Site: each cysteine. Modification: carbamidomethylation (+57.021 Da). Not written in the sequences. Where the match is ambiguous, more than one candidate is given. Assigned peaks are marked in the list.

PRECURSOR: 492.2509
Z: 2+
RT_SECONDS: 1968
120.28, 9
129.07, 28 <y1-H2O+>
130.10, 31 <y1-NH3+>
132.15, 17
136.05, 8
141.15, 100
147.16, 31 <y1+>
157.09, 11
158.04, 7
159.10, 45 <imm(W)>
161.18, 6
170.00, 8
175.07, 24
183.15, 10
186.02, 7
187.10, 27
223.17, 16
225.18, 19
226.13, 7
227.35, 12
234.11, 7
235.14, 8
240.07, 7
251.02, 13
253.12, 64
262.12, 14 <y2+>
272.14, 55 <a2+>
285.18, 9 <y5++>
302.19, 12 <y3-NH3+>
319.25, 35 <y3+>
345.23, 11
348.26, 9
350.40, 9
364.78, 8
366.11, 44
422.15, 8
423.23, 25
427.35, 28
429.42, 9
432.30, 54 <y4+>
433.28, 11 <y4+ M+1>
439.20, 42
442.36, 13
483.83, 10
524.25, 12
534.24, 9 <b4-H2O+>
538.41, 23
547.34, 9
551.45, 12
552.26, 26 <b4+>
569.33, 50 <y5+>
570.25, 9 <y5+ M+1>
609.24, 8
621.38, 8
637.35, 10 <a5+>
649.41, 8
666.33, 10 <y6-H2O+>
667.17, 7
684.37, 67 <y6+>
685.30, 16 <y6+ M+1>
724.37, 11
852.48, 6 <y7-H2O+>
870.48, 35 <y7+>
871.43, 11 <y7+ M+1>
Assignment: LWDHIGDK
Estimated confidence: 99%
Mods: none | Molecular formula: C45H66N12O13 | Theoretical neutral mass: 982.4872 Da | Intensity explained: 45% | Bonds covered: 7 of 7 | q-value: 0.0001 | Source protein: Endonuclease IV (MSMEG_1383, A0QS81) | Protein's organism: Mycolicibacterium smegmatis | Measured neutral mass: 982.487 Da | Order taken from the database: none

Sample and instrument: The sample is from Mycolicibacterium smegmatis. For digestion, trypsin was used. The mass spectrometer was Orbitrap Fusion. Fragment m/z values are accurate only to about 0.5.